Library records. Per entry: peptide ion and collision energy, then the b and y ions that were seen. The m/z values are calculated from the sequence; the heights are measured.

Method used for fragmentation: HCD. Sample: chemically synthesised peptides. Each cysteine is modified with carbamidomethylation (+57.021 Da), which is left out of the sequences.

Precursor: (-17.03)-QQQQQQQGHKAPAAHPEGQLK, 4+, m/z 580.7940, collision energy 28
147.113 9 y1+
240.098 97 b2+
336.190 65 y6++
368.156 69 b3+
404.719 11 y7++
480.928 38 y14+++
496.215 21 b4+
523.615 35 y15+++
524.283 45 y10++
559.801 19 y11++
566.301 61 y16+++
574.320 11 y5+
608.987 90 y17+++
651.673 100 y18+++
671.372 82 y6+
694.359 32 y19+++
825.398 12 b15++

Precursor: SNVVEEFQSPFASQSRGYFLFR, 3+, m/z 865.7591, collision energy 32
175.119 17 y1+
202.082 100 b2+
301.151 54 b3+
322.187 2 y2+
400.219 5 b4+
666.346 3 y11++
745.403 2 y5+
788.407 27 y13++
802.425 6 y6+
831.923 34 y14++
895.952 33 y15++
897.426 3 b16++
969.487 45 y16++
1034.008 34 y17++
1098.529 64 y18++
1148.063 40 y19++
1197.598 3 y20++
1254.619 2 y21++
1260.648 3 y10+

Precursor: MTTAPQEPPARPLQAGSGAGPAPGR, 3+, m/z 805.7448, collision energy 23
233.095 7 b2+
329.193 1 y3+
334.143 6 b3+
405.180 12 b4+
497.283 2 y5+
554.305 3 y6+
590.793 1 b11++
618.328 1 y14++
630.292 2 b6+
682.363 2 y8+
696.379 2 y15++
759.334 9 b7+
780.424 4 y17++
826.417 3 y10+
828.950 74 y18++
893.471 12 y19++
897.454 2 y11+
957.501 6 y20++
1006.027 100 y21++
1041.546 5 y22++
1092.069 7 y23++
1235.649 2 y14+

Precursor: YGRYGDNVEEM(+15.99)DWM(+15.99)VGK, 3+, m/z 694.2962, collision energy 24
147.113 10 y1+
204.134 72 y2+
303.203 31 y3+
377.193 8 b3+
413.678 24 b7++
450.238 27 y4+
463.212 46 b8++
514.215 26 y8++
527.733 44 b9++
578.736 15 y9++
592.254 22 b10++
628.270 14 y10++
636.317 30 y5+
665.772 14 b11++
712.305 16 b6+
723.286 18 b12++
751.344 53 y6+
816.325 8 b13++
826.348 100 b7+
889.843 33 b14++
898.380 54 y7+
925.416 80 b8+
930.898 6 y15++
939.377 15 b15++
959.409 5 y16++
1027.422 89 y8+
1054.459 44 b9+
1156.465 61 y9+
1183.501 15 b10+

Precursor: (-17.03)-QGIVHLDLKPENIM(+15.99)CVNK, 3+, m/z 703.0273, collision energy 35
147.113 31 y1+
169.061 1 b2+
261.156 55 y2+
282.145 7 b3+
360.224 10 y3+
381.213 4 b4+
518.272 94 b5+
520.255 23 y4+
542.811 5 b10++
560.760 28 y9++
624.807 6 y10++
631.356 28 b6+
664.354 10 b12++
667.290 16 y5+
681.349 4 y11++
720.896 9 b13++
738.863 3 y12++
746.383 100 b7+
780.374 7 y6+
794.414 5 b14++
795.405 4 y13++
859.467 36 b8+
863.934 4 y14++
874.429 3 b15++
894.417 12 y7+
987.562 15 b9+
1023.460 6 y8+
1120.513 23 y9+
1213.658 2 b11+
1327.700 2 b12+
1440.785 1 b13+

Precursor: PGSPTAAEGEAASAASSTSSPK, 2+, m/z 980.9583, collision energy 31
147.113 9 y1+
155.081 16 b2+
242.114 34 b3+
244.166 65 y2+
331.198 18 y3+
339.166 11 b4+
418.230 19 y4+
440.214 21 b5+
511.251 32 b6+
519.277 15 y5+
582.288 29 b7+
606.309 18 y6+
693.341 40 y7+
711.331 29 b8+
764.378 33 y8+
768.352 7 b9+
835.416 20 y9+
860.405 54 y19++
897.395 17 b10+
903.921 8 y20++
922.448 44 y10+
968.432 9 b11+
993.485 53 y11+
1039.469 12 b12+
1064.522 60 y12+
1193.564 19 y13+
1250.586 100 y14+
1379.629 63 y15+
1450.666 54 y16+
1521.703 20 y17+

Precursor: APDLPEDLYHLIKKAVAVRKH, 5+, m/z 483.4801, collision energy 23
156.077 33 y1+
169.097 23 b2+
284.124 14 b3+
303.531 8 y8+++
390.746 8 y7++
397.208 28 b4+
421.619 5 y11+++
467.305 30 y12+++
494.261 19 b5+
518.841 3 y9++
521.660 77 y13+++
545.303 11 b14+++
559.354 34 y14+++
568.982 3 b15+++
597.697 88 y15+++
623.304 8 b6+
625.684 5 b17+++
631.925 6 y11++
632.814 12 b11++
640.711 17 y16+++
673.062 100 y17+++
689.356 3 b12++
710.756 3 y18+++
738.330 19 b7+
851.415 5 b8+